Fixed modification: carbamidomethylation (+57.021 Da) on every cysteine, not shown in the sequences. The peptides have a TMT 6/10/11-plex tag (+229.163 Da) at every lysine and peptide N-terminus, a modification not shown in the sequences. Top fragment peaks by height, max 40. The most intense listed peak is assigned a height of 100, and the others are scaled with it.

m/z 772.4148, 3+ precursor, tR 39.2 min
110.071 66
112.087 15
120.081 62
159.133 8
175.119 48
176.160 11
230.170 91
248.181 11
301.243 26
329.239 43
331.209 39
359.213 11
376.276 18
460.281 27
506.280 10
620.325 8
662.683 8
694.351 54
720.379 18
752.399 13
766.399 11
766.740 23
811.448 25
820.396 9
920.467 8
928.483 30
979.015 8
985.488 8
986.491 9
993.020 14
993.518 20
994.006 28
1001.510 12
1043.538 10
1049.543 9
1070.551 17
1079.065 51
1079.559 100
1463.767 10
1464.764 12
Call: VMPICLPSKDYAEVGR and a sodium ion in place of a proton (+21.982 Da), position not fixed by the fragments, probability 40%; none of these, probability 60%
Measured neutral mass: 2314.223 Da
Assignments:
mz,ion
112.087,immonium R-NH3
175.119,y1
230.170,intact tag
301.243,a1
329.239,b1
331.209,y3
460.281,b2
694.351,y6
766.399,precursor-H2O 3+
766.740,precursor-NH3 3+
811.448,b10 2+
928.483,b12 2+
985.488,y15-NH3 2+
993.020,b13 2+
993.518,b13 2+ isotope
994.006,y15 2+

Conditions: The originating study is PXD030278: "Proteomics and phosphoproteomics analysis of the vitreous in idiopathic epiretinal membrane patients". The sample is from Homo sapiens. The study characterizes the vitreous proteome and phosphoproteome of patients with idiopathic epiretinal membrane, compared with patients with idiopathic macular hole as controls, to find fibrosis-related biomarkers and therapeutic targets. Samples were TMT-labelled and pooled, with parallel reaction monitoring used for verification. Sample conditions: material: vitreous humor. The digesting enzyme was trypsin. Precursors were fragmented using HCD; instrument: Orbitrap Exploris 480.